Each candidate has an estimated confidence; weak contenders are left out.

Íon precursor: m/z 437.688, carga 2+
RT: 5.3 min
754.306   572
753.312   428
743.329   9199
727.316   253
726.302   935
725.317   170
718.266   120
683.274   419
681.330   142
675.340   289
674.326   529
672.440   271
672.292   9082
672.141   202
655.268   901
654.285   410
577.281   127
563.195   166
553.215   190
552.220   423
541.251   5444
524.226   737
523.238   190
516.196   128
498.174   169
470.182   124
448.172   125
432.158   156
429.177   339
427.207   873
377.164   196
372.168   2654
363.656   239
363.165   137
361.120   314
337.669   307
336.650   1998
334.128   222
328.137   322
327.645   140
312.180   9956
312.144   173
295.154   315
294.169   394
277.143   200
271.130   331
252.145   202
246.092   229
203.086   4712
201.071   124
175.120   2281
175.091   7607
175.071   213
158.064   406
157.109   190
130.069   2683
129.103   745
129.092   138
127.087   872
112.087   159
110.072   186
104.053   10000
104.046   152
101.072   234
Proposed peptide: MAMNDHR (confidence 99%)
Molecular formula: C33H55N13O11S2; Theoretical neutral mass: 873.3585 Da; Backbone bonds with an ion: 6 of 6; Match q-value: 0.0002; Residues whose order the peaks leave open: none
Matched peaks:
* 104.053 = immonium M
* 312.180 = y2+
* 743.329 = y6+
* 672.292 = y5+
* 175.091 = a2+
* 541.251 = y4+
* 203.086 = b2+
* 372.168 = y6++
* 175.120 = y1+
* 336.650 = y5++
* 726.302 = y6-NH3+
* 655.268 = y5-NH3+
* 427.207 = y3+
* 524.226 = y4-NH3+
* 654.285 = y5-H2O+
* 294.169 = y2-H2O+
* 429.177 = prec-NH3++
* 271.130 = y4++
* 328.137 = y5-NH3++
* 295.154 = y2-NH3+
* 361.120 = int(MND)
* 363.656 = y6-NH3++
* 246.092 = int(MN)
* 334.128 = b3+
* 523.238 = y4-H2O+
* 157.109 = y1-H2O+
* 110.072 = immonium H
* 725.317 = y6-H2O+
* 563.195 = b5+
* 112.087 = immonium R-NH3
* 432.158 = int(AMND)
* 327.645 = y5-H2O++
* 363.165 = y6-H2O++
* 448.172 = b4+

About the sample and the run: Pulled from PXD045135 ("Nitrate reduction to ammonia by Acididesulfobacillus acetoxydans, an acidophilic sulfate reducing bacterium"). Sampled organism(s): Acididesulfobacillus acetoxydans. The protein sample was treated with trypsin for digestion. Mass spectrometer: Orbitrap Exploris 480. Fragmentation method: HCD.